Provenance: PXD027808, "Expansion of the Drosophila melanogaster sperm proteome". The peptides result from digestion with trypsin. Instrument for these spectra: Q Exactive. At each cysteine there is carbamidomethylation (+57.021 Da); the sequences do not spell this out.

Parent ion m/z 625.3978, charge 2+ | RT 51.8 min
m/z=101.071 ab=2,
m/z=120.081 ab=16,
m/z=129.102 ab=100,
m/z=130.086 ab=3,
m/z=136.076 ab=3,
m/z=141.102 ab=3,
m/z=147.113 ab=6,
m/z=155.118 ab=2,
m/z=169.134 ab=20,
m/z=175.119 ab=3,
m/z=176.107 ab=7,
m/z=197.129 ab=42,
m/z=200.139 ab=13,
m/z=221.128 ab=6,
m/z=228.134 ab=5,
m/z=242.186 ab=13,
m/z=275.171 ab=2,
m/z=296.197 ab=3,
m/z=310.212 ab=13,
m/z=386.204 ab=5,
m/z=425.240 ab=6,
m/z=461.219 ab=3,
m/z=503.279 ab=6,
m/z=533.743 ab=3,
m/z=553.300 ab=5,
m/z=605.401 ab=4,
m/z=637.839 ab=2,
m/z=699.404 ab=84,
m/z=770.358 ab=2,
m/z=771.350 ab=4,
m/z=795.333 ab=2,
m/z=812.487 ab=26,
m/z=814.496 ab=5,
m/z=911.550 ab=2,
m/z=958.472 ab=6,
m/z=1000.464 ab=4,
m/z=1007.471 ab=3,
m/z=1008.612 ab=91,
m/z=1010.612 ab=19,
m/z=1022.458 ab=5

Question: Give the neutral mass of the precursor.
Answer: The m/z less the proton mass (1.00728), all multiplied by 2, is 1248.781 Da.

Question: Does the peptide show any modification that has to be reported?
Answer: No modification to report.

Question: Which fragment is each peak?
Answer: y1+ +K 147.113; y2+ +Q 275.171; y4+ +VE 503.279; y6+ +PV 699.404; y7+ +I 812.487; y8+ +V 911.550; y9+ +P 1008.612; b2+ +LK 242.186; y1-H2O+ 129.102; y1-NH3+ 130.086; y3-H2O+ 386.204; int(PV-CO) 169.134; int(PV) 197.129; int(PVV) 296.197; int(PVI) 310.212; int(PVVE) 425.240; int(PVVEQ) 553.300; int(PVIPVV) 605.401; immonium Q 101.071

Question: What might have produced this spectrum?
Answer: LKPVIPVVEQK - very strong